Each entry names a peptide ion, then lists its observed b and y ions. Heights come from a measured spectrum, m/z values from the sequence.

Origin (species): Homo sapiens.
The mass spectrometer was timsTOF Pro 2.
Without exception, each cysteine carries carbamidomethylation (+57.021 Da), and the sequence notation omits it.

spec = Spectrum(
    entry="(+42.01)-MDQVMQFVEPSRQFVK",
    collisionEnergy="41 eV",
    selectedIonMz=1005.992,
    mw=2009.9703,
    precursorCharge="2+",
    mz=np.array([516.212,417.144,990.537,861.494,922.380,775.311,647.253]),
    ab=np.array([100,87,80,76,71,56,16]),
    ion=["b4","b3","y8","y7","b7","b6","b5"]
)

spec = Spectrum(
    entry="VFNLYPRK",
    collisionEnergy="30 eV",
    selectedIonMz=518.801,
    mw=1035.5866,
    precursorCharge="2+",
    mz=np.array([790.457,676.414,563.330,361.187,400.267,937.525,247.144,474.271,890.488,637.334]),
    ab=np.array([100,43,31,25,19,15,9,8,7,6]),
    ion=["y6","y5","y4","b3","y3","y7","b2","b4","b7","b5"]
)

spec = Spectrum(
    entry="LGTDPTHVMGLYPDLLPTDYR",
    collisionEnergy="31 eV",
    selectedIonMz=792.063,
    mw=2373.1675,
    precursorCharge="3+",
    mz=np.array([643.316,805.898,545.282,651.310,862.440,1089.557,1122.561,561.784,992.505,691.842,554.257,764.394,821.415,877.478,749.356,1285.625]),
    ab=np.array([100,100,90,79,78,77,66,62,58,57,54,47,41,30,13,11]),
    ion=["b12++","b15++","y9++","y5","b16++","y9","b11","b11++","y8","b13++","y4","y6","b8","y7","b14++","b12"]
)

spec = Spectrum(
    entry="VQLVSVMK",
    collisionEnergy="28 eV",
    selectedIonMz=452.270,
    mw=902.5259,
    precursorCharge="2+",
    mz=np.array([676.406,804.465,464.254,563.322,278.153,228.134,527.319,341.218,377.222,440.287]),
    ab=np.array([100,36,21,20,13,11,9,5,5,2]),
    ion=["y6","y7","y4","y5","y2","b2","b5","b3","y3","b4"]
)

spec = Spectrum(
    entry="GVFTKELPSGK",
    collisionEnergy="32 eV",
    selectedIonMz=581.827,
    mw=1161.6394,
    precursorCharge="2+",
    mz=np.array([859.488,1006.557,758.441,388.219,291.166,304.166,501.303,775.435,533.308,630.346,959.520,204.134,662.351,405.213,1016.541,872.488]),
    ab=np.array([100,66,65,58,56,54,54,53,48,46,39,36,34,32,26,24]),
    ion=["y8","y9","y7","y4","y3","b3","y5","b7","b5","y6","b9","y2","b6","b4","b10","b8"]
)

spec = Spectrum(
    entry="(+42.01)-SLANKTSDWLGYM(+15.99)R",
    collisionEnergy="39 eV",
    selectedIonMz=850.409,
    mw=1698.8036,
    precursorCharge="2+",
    mz=np.array([841.403,1144.509,1043.462,655.323,744.389,657.357,556.309]),
    ab=np.array([100,57,33,29,25,22,21]),
    ion=["y6","y9","y8","y5","b7","b6","b5"]
)